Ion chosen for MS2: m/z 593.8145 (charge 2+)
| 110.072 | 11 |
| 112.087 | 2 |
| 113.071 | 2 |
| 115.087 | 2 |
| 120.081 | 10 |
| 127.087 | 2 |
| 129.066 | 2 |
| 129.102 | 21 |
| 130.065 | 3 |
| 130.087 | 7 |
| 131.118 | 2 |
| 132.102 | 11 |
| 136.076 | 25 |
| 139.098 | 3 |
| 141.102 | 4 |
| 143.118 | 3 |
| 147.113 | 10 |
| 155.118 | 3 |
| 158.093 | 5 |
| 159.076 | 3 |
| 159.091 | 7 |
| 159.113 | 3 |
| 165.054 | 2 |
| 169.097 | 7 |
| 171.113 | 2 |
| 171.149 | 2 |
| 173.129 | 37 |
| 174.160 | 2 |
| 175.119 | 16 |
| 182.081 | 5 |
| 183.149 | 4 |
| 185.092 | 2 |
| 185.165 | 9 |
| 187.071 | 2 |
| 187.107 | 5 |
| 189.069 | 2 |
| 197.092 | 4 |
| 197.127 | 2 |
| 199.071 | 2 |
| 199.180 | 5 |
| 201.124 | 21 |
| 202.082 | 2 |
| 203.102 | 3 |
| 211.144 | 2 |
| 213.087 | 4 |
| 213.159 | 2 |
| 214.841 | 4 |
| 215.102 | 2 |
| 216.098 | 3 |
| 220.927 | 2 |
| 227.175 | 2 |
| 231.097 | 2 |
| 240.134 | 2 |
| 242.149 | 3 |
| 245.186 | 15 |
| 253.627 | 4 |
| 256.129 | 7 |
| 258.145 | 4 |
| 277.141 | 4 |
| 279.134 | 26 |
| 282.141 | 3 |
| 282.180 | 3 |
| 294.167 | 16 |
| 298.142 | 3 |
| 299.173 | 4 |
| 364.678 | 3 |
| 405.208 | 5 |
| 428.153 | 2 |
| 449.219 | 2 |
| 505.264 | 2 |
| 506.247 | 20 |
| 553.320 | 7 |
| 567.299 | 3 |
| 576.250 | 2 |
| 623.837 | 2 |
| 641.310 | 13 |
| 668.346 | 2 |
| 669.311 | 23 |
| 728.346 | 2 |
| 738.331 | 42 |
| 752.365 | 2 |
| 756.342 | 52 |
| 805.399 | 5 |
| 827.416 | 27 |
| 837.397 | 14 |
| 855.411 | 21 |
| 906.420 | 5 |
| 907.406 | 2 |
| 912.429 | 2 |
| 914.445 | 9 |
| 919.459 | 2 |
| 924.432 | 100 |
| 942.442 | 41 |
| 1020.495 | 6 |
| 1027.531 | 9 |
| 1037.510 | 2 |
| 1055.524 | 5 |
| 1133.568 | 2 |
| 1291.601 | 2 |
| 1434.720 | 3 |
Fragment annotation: 132.102 [y1 +L], 245.186 [y2 +L], 294.167 [b2 +RH], 506.247 [b4 +PD], 669.311 [b5 +Y], 756.342 [b6 +S], 855.411 [b7 +V], 942.442 [b8 +S], 1055.524 [b9 +L], 227.175 [y2-H2O], 277.141 [b2-NH3], 738.331 [b6-H2O], 837.397 [b7-H2O], 924.432 [b8-H2O], 1037.510 [b9-H2O], 728.346 [a6], 827.416 [a7], 914.445 [a8], 1027.531 [a9], 159.113 [internal SV-CO], 169.097 [internal SV-H2O], 173.129 [internal SL-CO], 185.092 [internal PD-CO], 187.107 [internal SV], 201.124 [internal SL], 213.087 [internal PD], 110.072 [H immonium], 112.087 [R-NH3 immonium], 136.076 [Y immonium]
Peptide call: RHPDYSVSLL [99%]
Elemental formula: C53H83N15O16
Theoretical neutral mass: 1185.6142 Da
Intensity explained: 64%
Bond coverage: 7 of 9
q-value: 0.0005
Species: Mus musculus
Precursor neutral mass: 1185.614 Da
Peptide ends: one end was not made by the enzyme
Residues the ladder does not order: R1-H2, P3-D4

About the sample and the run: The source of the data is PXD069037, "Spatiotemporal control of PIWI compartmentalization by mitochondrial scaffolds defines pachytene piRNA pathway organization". The sample material stems from Mus musculus. Testis lysates immunoprecipitated with anti-ASZ1 or rabbit IgG on Protein A agarose; SDS elution, SP3 trypsin digestion; C18 PepMap 35-min gradient; Q Exactive HF-X, top-10 HCD DDA. Experimental condition: material: testis; genotype: wild type; time: adult; extract: immunoprecipitate. The digesting enzyme was trypsin. Where isotope peaks gave a fragment's charge, it was converted to its singly charged m/z.